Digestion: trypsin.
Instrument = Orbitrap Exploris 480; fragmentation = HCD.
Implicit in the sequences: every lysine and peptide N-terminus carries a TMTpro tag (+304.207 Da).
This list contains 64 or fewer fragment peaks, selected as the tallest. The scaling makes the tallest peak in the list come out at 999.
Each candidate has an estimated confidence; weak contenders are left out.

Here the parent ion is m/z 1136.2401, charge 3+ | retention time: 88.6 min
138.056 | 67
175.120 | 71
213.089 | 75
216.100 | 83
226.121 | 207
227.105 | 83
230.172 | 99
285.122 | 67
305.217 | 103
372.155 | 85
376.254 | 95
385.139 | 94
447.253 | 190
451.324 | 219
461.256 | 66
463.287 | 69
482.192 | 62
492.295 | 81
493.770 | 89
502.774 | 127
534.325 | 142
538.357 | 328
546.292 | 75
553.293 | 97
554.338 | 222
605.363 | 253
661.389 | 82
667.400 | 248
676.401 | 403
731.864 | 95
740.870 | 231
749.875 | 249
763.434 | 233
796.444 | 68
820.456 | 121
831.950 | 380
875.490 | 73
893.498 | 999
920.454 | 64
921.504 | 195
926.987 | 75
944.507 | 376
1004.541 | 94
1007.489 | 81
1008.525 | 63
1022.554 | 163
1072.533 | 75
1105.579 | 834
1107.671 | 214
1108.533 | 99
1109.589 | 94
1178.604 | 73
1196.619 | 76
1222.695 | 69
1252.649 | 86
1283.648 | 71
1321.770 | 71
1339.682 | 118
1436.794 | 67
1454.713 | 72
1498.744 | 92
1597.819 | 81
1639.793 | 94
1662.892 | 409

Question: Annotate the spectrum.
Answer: 213.089: int PD; 216.100: int NT; 227.105: int PE; 305.217: whole tag; 372.155: int AGQD; 376.254: b1; 447.253: y5²⁺; 451.324: y1; 463.287: b2; 534.325: b3; 538.357: y2; 553.293: y7²⁺; 605.363: b4; 667.400: y3; 676.401: b5; 763.434: b6; 796.444: y4; 820.456: b7; 875.490: y5-H2O; 893.498: y5; 921.504: b8; 1004.541: b9-H2O; 1008.525: y6; 1022.554: b9; 1105.579: y7; 1109.589: b10; 1178.604: b11-H2O; 1196.619: b11; 1252.649: y8; 1283.648: b12; 1339.682: y9; 1454.713: y10; 1498.744: b14; 1597.819: b15; 1639.793: y12

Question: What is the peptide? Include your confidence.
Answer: ASAAASGTTSSSNTVVAGQDSFPDPEESK
How sure: 0.99
Close rivals: n/a

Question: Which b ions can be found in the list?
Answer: b1, b2, b3, b4, b5, b6, b7, b8, b9, b10, b11, b12, b14 and b15.

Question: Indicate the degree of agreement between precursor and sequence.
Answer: Error +9.3 ppm vs. calculated m/z 1136.2296.

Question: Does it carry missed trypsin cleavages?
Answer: Zero.

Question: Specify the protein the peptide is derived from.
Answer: Protein furry homolog (Fry, E9Q8I9), residues 1525 to 1553.